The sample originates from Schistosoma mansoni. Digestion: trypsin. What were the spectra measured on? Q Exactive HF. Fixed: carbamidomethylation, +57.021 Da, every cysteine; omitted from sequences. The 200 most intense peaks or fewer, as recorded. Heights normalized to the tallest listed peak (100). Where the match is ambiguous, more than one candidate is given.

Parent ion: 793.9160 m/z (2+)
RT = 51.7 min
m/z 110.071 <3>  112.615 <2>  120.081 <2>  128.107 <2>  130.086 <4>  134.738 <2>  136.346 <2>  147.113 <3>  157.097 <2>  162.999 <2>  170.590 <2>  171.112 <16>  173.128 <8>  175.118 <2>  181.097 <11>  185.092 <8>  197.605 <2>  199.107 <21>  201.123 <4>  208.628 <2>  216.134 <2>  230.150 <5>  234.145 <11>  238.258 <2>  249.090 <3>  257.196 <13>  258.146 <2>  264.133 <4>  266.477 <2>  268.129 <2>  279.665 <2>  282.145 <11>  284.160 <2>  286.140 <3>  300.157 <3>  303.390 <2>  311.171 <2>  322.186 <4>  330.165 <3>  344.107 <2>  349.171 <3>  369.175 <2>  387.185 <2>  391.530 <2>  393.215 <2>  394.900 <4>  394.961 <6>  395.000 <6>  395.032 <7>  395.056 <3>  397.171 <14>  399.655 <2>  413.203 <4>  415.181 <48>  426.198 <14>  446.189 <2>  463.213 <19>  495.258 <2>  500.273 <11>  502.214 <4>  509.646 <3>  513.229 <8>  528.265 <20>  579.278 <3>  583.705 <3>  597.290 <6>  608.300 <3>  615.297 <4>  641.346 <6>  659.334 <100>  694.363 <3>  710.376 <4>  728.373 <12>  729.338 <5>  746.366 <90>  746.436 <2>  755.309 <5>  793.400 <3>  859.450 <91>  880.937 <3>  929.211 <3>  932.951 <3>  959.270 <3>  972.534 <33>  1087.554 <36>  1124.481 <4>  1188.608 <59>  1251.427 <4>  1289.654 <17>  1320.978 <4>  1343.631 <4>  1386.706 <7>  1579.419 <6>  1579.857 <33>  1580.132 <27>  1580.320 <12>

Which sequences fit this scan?
LSPTTDILSPVNDSK, probability 99%

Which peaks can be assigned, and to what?
* 659.334 = y6
* 859.450 = y8
* 746.366 = y7
* 1188.608 = y11
* 415.181 = PTTD internal
* 1087.554 = y10
* 972.534 = y9
* 199.107 = PT internal
* 528.265 = PTTDI internal
* 463.213 = y4
* 1289.654 = y12
* 171.112 = PT-CO internal
* 426.198 = PVND internal
* 728.373 = b7
* 500.273 = b5
* 181.097 = PT-H2O internal
* 282.145 = PTT-H2O internal
* 234.145 = y2
* 513.229 = PVNDS internal
* 185.092 = SP internal
* 173.128 = a2
* 1386.706 = y13
* 641.346 = PTTDIL internal
* 597.290 = b6-H2O
* 729.338 = y7-NH3
* 615.297 = b6
* 710.376 = b7-H2O
* 201.123 = b2
* 130.086 = y1-NH3
* 147.113 = y1
* 349.171 = y3
* 330.165 = TDI internal
* 286.140 = SPT internal
* 300.157 = PTT internal
* 446.189 = y4-NH3
* 268.129 = SPT-H2O internal
* 216.134 = y2-H2O
* 311.171 = PVN internal
* 387.185 = SPTT internal
* 284.160 = SPV internal
* 157.097 = SP-CO internal

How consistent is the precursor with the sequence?
m/z (calc) = 793.9172; error = -1.6 ppm.

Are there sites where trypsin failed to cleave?
Missed sites: 0.